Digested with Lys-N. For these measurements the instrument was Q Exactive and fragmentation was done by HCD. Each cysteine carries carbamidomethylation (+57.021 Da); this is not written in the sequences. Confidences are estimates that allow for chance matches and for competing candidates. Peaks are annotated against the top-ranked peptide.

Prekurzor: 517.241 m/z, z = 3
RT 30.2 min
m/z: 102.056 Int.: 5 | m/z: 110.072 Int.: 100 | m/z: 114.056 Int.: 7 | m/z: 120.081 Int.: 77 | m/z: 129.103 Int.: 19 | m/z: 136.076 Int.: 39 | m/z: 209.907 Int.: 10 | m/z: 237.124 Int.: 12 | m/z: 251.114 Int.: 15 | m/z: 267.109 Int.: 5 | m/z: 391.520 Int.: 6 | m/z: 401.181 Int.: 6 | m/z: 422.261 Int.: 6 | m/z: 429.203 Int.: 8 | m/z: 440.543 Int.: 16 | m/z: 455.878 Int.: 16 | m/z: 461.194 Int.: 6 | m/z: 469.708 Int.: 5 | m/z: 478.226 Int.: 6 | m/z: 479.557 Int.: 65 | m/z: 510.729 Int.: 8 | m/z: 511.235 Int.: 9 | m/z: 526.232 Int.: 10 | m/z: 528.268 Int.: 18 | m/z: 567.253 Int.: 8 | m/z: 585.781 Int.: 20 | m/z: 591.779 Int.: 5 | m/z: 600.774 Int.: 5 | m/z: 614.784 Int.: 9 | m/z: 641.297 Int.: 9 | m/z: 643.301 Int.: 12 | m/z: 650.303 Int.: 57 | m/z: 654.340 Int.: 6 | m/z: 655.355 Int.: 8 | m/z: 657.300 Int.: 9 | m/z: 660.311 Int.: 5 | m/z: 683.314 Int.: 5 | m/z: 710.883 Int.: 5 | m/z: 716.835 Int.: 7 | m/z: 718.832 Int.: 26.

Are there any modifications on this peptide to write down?
Yes, report acetylation on the N-terminus.

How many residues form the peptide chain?
Length: 12 residues.

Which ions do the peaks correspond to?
{"y2": 237.124, "y5": 655.355, "y8++": 528.268, "y9++": 585.781, "y10++": 650.303, "y11++": 718.832, "y11+++": 479.557, "b1": 114.056, "b2": 251.114, "b8++": 526.232, "b10++": 657.300, "y10-H2O++": 641.297, "b9-NH3++": 567.253, "precursor-H2O+++": 511.235, "internal HE": 267.109, "internal EDR": 401.181, "imm. E": 102.056, "imm. H": 110.072, "imm. F": 120.081, "imm. Y": 136.076}

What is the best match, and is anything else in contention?
#1 [+42.0106]-AHEDREDRVYFA, firm